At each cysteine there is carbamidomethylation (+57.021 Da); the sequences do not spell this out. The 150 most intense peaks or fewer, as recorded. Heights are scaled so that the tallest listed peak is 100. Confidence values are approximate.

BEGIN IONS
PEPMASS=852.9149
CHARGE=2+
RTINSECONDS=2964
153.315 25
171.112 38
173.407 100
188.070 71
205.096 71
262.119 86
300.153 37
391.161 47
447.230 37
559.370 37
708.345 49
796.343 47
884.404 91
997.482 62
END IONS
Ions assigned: y1 (205.096); y2 (262.119); y3 (391.161); y6 (708.345); b10 (884.404); b11 (997.482); b9-NH3 (796.343); GL internal (171.112); GLE internal (300.153)
ID: EAALNGGEAAIFGLEGW
P(correct): 90%
Molecular formula: C77H113N19O25; Precursor error: -0.1 ppm; Share of listed intensity explained: 66%; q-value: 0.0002; Protein: Aspartyl/asparaginyl beta-hydroxylase (FEAC_21390, A0A0D8FS92); Organism: Ferrimicrobium acidiphilum; Measured neutral mass: 1703.815 Da; Specificity: one end was not made by the enzyme

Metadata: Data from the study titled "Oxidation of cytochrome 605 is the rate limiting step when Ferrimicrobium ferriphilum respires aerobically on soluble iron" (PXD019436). The biological source of the sample is Ferrimicrobium acidiphilum DSM 19497. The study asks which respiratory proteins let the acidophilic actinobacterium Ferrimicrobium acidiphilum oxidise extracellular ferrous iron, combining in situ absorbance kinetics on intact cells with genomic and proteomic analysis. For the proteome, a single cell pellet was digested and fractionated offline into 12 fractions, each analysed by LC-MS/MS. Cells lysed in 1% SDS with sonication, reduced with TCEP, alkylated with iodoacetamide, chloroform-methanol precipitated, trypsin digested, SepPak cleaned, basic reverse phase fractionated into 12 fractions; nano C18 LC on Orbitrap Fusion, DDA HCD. Sample details: strain: DSM 19497; material: cells. Proteolysis was carried out with trypsin. Setup: Orbitrap Fusion, HCD.